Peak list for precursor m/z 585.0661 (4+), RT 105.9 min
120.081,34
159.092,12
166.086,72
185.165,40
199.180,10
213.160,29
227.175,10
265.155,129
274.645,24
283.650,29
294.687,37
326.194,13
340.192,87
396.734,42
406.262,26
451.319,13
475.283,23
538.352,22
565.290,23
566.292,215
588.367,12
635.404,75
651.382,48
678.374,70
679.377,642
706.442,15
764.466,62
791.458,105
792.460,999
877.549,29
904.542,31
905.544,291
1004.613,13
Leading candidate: DSWNSGIISVMAALSVAPSK[TMTpro]
Probability: 0.60
Lower-ranked matches: nothing close
Matched peaks:
451.319,y1
538.352,y2
635.404,y3
706.442,y4
159.092,Imm-W

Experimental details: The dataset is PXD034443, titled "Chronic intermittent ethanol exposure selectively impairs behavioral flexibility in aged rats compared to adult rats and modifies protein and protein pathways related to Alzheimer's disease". Source species: Rattus norvegicus. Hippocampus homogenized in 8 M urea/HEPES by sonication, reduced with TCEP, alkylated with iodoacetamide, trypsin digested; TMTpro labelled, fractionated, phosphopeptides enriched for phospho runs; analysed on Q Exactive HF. Sample conditions: material: hippocampus; time: young adult (8 weeks old at start); tmt mix: ethanol gavage and water gavage rats; fraction: 17. The peptides result from digestion with trypsin. Mass spectrometer used: Q Exactive HF.